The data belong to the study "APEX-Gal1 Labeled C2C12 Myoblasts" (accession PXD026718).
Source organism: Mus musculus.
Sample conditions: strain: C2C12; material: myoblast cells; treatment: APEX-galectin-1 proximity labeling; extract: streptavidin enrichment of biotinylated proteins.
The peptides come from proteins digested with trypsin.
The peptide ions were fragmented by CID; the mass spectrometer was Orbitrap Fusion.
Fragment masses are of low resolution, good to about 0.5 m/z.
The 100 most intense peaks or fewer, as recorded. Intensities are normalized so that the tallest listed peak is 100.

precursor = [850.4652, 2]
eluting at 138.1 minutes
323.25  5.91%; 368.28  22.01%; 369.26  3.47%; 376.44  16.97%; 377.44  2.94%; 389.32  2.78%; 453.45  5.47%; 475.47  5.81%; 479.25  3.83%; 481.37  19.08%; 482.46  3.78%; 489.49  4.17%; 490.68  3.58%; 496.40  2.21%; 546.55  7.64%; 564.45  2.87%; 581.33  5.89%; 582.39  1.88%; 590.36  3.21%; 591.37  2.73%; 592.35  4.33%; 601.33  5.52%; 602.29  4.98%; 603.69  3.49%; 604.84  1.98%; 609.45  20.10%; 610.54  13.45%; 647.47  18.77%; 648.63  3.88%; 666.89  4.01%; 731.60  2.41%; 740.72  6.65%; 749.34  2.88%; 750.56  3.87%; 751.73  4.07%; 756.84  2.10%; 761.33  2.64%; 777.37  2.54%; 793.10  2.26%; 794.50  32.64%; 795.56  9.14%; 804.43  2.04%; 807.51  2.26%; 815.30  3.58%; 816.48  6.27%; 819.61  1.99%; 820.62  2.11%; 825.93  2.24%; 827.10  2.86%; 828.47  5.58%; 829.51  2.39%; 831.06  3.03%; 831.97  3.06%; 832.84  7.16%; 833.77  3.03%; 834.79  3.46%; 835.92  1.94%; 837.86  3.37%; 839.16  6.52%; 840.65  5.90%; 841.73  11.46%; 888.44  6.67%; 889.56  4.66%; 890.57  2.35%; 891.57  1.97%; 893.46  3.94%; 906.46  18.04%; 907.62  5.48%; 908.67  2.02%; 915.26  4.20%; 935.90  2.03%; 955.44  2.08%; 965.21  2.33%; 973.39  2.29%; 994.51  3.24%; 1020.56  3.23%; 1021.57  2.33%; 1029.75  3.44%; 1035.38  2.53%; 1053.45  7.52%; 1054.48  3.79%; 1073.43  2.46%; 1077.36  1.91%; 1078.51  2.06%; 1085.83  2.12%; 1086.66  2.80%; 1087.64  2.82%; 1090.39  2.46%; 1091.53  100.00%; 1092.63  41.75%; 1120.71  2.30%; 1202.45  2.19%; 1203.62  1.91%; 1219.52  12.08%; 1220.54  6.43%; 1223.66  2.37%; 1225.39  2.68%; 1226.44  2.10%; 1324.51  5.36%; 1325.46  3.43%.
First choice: GYFIQPTVFGDVK[+229.1629] - almost certain
Mods: a TMT 6/10/11-plex tag on K13; Theoretical neutral mass: 1698.9184 Da; Precursor mass error: -1.5 ppm; Matched intensity: 59%; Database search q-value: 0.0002; Order not shown by the fragments: G1-F3, P6-T7
Interpreted peaks: 376.44 (y1), 475.47 (y2), 590.36 (y3), 647.47 (y4), 794.50 (y5), 1091.53 (y8), 1219.52 (y9), 368.28 (b3), 481.37 (b4), 609.45 (b5), 807.51 (b7), 906.46 (b8), 592.35 (b5-NH3), 888.44 (b8-H2O), 581.33 (a5), 841.73 (precursor-H2O++), 369.26 (b3 iso1), 377.44 (y1 iso1), 482.46 (b4 iso1), 648.63 (y4 iso1), 795.56 (y5 iso1), 907.62 (b8 iso1), 1092.63 (y8 iso1), 1220.54 (y9 iso1)